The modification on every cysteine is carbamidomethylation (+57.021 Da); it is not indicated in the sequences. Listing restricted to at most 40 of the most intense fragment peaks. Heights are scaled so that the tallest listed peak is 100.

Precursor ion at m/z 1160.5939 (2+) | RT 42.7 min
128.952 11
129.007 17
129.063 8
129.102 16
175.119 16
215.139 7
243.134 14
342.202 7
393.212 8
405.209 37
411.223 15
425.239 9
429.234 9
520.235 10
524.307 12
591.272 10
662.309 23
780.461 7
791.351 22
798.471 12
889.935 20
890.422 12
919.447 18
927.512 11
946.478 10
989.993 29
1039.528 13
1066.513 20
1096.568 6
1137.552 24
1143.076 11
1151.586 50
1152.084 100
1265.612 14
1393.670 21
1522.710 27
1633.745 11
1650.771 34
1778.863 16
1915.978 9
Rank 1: ELVSLKQEQQAFKEAADTER
Probability correct: 99%
Could also be: none found
Modified residues: none | Monoisotopic mass: 2319.1707 Da | Share of listed intensity explained: 86% | Bonds covered: 17 of 19 | Protein: Cytoskeleton-associated protein 4 (CKAP4, Q07065) | Taxon: Homo sapiens
Annotation: 175.119 (y1+), 215.139 (a2+), 243.134 (b2+), 342.202 (b3+), 405.209 (y3+), 411.223 (b4-H2O+), 429.234 (b4+), 520.235 (y4+), 524.307 (b5-H2O+), 591.272 (y5+), 662.309 (y6+), 780.461 (b7-H2O+), 791.351 (y7+), 798.471 (b7+), 889.935 (y15++), 919.447 (y8+), 927.512 (b8+), 946.478 (y16++), 989.993 (y17++), 1039.528 (y18++), 1066.513 (y9+), 1137.552 (y10+), 1151.586 (parent-H2O++), 1152.084 (parent-NH3++), 1265.612 (y11+), 1393.670 (y12+), 1522.710 (y13+), 1633.745 (y14-NH3+), 1650.771 (y14+), 1778.863 (y15+), 1915.978 (b17+)

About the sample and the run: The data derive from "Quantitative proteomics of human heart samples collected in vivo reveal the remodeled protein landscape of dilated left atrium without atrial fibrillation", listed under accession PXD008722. The sample originates from Homo sapiens. Recorded for this sample: material: right atrium biopsy; clinical group: mitral valve regurgitation; fraction: 1. Enzymatic digestion was performed using trypsin. The measurements used Q Exactive as the mass spectrometer and HCD for fragmentation.